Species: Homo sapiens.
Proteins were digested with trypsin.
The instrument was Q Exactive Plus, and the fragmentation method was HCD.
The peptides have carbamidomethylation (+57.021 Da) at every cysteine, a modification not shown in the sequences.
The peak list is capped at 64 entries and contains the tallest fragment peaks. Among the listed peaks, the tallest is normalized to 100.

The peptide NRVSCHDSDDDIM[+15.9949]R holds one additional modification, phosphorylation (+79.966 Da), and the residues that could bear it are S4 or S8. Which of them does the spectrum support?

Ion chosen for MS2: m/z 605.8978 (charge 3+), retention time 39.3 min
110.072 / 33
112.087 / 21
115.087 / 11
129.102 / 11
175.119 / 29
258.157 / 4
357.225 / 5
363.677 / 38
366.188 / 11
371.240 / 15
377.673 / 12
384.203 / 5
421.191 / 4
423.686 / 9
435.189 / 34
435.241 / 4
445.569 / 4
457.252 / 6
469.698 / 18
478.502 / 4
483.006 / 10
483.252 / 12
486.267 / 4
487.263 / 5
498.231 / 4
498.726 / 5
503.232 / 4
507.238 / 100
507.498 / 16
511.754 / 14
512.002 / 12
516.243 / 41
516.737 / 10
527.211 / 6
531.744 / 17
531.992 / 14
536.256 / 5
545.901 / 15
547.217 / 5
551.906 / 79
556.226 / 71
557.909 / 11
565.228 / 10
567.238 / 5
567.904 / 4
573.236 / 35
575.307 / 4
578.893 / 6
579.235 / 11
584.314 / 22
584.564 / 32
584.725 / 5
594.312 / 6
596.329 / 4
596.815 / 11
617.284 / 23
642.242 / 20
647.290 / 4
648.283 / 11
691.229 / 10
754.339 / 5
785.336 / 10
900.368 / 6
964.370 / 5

Modification at S8 explains b6^2 at 377.673, b7^2 at 435.189 and b5 at 617.284; modification at S4 does not. The modified site is S8, giving NRVSCHDS[+79.9663]DDDIM[+15.9949]R.

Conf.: very high
Assigned peaks:
ion	m/z
Imm-H	110.072
Imm-R-17	112.087
y1	175.119
y2-64	258.157
y3-64	371.240
b6^2	377.673
b7^2	435.189
y3	435.241
b4	457.252
b8-98^2	469.698
y4-64	486.267
b9-98^2	527.211
precursor-98^3	573.236
precursor-64^3	584.564
b10-98^2	584.725
b5	617.284
b11-98^2	642.242
y5-18	647.290
b11^2	691.229
b6	754.339
y8-98	964.370